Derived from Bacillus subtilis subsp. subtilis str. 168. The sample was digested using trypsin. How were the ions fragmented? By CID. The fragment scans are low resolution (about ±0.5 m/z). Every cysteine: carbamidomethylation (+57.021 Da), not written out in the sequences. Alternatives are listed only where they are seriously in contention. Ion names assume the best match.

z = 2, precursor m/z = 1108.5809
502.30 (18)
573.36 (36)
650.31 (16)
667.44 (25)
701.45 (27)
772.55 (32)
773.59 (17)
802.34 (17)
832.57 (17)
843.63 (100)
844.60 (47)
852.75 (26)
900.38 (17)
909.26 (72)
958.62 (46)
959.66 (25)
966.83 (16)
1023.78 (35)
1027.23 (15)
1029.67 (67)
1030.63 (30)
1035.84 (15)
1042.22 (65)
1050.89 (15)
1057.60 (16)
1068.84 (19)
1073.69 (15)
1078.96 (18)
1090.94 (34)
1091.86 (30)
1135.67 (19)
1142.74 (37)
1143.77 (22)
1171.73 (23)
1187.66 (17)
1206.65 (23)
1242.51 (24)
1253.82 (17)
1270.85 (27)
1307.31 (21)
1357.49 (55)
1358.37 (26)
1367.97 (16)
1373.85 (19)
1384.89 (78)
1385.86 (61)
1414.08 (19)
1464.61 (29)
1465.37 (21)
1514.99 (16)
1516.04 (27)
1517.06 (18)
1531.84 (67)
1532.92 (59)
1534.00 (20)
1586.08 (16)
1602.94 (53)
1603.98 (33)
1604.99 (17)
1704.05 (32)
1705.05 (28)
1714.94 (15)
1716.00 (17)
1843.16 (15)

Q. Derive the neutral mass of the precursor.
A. 2215.147 Da, where the mass equals 2 times (m/z − 1.00728).

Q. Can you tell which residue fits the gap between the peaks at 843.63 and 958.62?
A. Spacing 114.99 -> aspartate (D), residue mass 115.03.

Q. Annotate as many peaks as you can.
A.
502.30	y4
573.36	y5
701.45	y6
772.55	y7
843.63	y8
958.62	y9
1029.67	y10
1142.74	y11
1270.85	y12
1384.89	y13
1531.84	y14
1602.94	y15
1704.05	y16
852.75	y16 2+
909.26	y17 2+
966.83	y18 2+
1023.78	y19 2+
832.57	b8
1187.66	b11
1373.85	b13
1714.94	b17
1843.16	b18
1035.84	b20 2+
1253.82	y12-NH3
667.44	b7-H2O
1057.60	b10-NH3
773.59	y7 M+1
844.60	y8 M+1
959.66	y9 M+1
1030.63	y10 M+1
1143.77	y11 M+1
1385.86	y13 M+1
1532.92	y14 M+1
1603.98	y15 M+1
1705.05	y16 M+1
1716.00	b17 M+1

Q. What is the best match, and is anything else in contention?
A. AVNDLTAFNQLADAAKAQLNK 99%

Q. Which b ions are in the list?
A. b8, b11, b13, b17, b18 and b20.